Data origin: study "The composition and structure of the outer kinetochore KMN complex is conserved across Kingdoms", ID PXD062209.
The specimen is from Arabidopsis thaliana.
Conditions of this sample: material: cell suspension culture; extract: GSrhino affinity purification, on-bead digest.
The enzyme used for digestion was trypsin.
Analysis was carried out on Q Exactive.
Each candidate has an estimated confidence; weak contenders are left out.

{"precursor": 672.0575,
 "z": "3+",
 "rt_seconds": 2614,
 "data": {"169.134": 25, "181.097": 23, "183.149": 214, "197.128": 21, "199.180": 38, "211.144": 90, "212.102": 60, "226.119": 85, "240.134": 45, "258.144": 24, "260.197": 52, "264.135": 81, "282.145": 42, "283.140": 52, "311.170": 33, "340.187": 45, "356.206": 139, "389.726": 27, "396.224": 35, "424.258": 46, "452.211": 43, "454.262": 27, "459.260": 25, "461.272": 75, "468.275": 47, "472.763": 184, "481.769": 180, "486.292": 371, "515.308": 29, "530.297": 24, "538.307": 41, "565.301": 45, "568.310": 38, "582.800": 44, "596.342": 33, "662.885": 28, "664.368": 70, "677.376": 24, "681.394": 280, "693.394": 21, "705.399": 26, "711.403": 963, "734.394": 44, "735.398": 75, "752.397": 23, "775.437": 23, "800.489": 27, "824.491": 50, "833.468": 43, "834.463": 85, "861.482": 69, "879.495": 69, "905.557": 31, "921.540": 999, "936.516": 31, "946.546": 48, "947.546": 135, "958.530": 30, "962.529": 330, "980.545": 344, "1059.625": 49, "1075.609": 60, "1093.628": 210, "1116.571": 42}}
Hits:
* KEPVNLPTTIPIPQPELK [very high]
PTMs: none
Calculated mass: 2013.1510 Da
Precursor mass error: -0.2 ppm
Cleavages seen: 12 of 17
Precursor neutral mass: 2013.151 Da
Annotated peaks: y2 260.197; y4 486.292; y6 711.403; y6 2+ 356.206; y7 824.491; y8 921.540; y8 2+ 461.272; b2 258.144; b4 454.262; b5 568.310; b6 681.394; b7 2+ 389.726; b8 879.495; b9 980.545; b10 1093.628; y5-H2O 596.342; y6-H2O 693.394; b2-H2O 240.134; b6-NH3 664.368; b8-H2O 861.482; b9-H2O 962.529; b9-H2O 2+ 481.769; b10-H2O 1075.609; b10-H2O 2+ 538.307; internal-PV-CO 169.134; internal-LP-CO 183.149; internal-PV 197.128; internal-LP 211.144; internal-PQ 226.119; internal-PVN 311.170; internal-PEL 340.187; internal-PVNL 424.258; internal-PQPE 452.211; internal-PQPEL 565.301